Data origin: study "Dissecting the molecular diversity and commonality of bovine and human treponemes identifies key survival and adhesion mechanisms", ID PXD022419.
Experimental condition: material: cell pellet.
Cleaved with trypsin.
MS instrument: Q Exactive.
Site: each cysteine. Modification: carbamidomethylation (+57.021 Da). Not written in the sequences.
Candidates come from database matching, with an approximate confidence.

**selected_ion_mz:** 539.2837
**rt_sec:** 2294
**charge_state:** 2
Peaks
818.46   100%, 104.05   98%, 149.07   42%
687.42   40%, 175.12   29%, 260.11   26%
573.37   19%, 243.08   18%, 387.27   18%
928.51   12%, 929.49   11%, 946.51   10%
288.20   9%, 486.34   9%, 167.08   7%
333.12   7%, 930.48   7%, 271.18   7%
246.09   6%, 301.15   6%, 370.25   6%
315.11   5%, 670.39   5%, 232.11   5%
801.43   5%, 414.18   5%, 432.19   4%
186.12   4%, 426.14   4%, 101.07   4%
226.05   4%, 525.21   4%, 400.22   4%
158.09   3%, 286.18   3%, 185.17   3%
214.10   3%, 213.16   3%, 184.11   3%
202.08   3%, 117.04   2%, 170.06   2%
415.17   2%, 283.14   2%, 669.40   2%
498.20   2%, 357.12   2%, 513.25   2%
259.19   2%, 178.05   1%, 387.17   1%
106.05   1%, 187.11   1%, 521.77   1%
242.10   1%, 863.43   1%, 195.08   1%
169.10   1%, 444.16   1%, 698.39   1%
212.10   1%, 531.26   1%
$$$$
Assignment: MQMNSVVIR 0.99
Mods: none | Chemical formula: C44H80N14O13S2 | Mass error: +5.4 ppm | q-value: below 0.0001 | Protein: VOC domain-containing protein (HMPREF9195_01523, A0AA87NQT1) | Protein positions: 1-9 | Observed mass: 1076.553 Da
Ions assigned: 818.46 [y7], 104.05 [immonium M], 687.42 [y6], 175.12 [y1], 260.11 [b2], 573.37 [y5], 243.08 [b2-17], 387.27 [y3], 928.51 [y8-18], 929.49 [y8-17], 946.51 [y8], 288.20 [y2], 486.34 [y4], 333.12 [int(MNS)], 271.18 [y2-17], 246.09 [int(MN)], 301.15 [int(NSV)], 370.25 [y3-17], 315.11 [int(MNS-18)], 670.39 [y6-17], 232.11 [a2], 801.43 [y7-17], 432.19 [int(MNSV)], 101.07 [immonium Q], 400.22 [int(NSVV)], 158.09 [y1-17], 286.18 [int(SVV)], 185.17 [int(VI-28)], 213.16 [int(VI)], 202.08 [int(NS)], 283.14 [int(NSV-18)], 669.40 [y6-18], 187.11 [int(SV)], 242.10 [b2-18], 169.10 [int(SV-18)]